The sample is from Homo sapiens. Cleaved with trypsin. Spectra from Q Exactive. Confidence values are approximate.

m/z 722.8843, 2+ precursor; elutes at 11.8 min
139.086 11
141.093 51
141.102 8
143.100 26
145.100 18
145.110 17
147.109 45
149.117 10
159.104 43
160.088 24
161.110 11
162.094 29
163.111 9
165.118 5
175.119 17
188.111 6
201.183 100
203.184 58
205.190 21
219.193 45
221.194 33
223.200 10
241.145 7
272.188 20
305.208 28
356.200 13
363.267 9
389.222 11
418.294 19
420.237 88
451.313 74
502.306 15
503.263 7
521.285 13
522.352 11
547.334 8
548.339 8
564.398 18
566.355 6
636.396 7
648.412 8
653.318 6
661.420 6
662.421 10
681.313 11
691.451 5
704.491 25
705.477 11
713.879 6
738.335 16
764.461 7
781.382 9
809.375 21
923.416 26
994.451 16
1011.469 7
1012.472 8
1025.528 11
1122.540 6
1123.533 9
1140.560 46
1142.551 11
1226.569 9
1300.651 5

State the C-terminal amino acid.
The residue is lysine (K).

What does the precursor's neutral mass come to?
1443.754 Da = 2 × (m/z − 1.00728).

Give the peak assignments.
451.313 -> y1 +K[+304.2054] | 522.352 -> y2 +A | 636.396 -> y3 +N | 764.461 -> y5 +GA | 1025.528 -> y7 +TC[+57.0215] | 420.237 -> b1 +[+304.2054]-D | 521.285 -> b2 +T | 681.313 -> b3 +C[+57.0215] | 738.335 -> b4 +G | 809.375 -> b5 +A | 923.416 -> b6 +N | 994.451 -> b7 +A | 653.318 -> a3 | 781.382 -> a5 | 713.879 -> parent-H2O++ | 305.208 -> intact tag

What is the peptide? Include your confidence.
[+304.2054]-DTC[+57.0215]GANAK[+304.2054] (99%)

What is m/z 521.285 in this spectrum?
The ion b2 accounts for m/z 521.285: the first 2 residues (DT), charge 1+.

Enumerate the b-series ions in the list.
b1, b2, b3, b4, b5, b6 and b7.